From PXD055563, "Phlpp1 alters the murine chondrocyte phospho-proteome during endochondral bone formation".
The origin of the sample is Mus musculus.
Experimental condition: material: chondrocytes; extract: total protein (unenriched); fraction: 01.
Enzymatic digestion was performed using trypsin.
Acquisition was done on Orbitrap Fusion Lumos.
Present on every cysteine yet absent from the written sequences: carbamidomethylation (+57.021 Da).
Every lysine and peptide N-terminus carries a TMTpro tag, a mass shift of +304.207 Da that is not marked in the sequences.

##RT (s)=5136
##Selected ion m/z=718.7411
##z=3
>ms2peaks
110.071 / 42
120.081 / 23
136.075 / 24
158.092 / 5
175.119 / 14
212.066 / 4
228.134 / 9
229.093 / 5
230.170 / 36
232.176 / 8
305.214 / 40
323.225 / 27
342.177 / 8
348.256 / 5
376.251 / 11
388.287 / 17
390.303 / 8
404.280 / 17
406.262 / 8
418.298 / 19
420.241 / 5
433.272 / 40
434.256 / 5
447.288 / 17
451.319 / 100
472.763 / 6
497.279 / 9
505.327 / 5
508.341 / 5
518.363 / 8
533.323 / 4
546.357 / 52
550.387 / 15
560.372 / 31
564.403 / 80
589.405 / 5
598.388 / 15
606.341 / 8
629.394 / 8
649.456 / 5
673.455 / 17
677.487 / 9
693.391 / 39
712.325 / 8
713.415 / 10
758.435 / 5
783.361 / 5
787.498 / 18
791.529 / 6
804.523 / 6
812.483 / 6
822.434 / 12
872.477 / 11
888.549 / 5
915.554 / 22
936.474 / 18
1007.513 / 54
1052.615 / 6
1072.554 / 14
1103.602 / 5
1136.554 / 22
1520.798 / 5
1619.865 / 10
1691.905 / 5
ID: QIM(ox)ENAEINNIIK [99%]
Modified residues: oxidation on M3 | Elemental formula: C81[13C]14H162N20[15N]4O29S | Explained intensity: 51% | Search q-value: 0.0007 | Measured neutral mass: 2153.201 Da | Stretches of unproven order: I8-N9
What each peak is: {"228.134": "internal IN", "229.093": "internal NN", "305.214": "tag ion", "342.177": "internal INN", "433.272": "b(1)", "451.319": "y(1)", "518.363": "a(2)", "546.357": "b(2)", "564.403": "y(2)", "629.394": "b(3)-CH4SO", "677.487": "y(3)", "693.391": "b(3)", "758.435": "b(4)-CH4SO", "791.529": "y(4)", "822.434": "b(4)", "872.477": "b(5)-CH4SO", "888.549": "y(5)-NH3", "936.474": "b(5)", "1007.513": "b(6)", "1072.554": "b(7)-CH4SO", "1136.554": "b(7)"}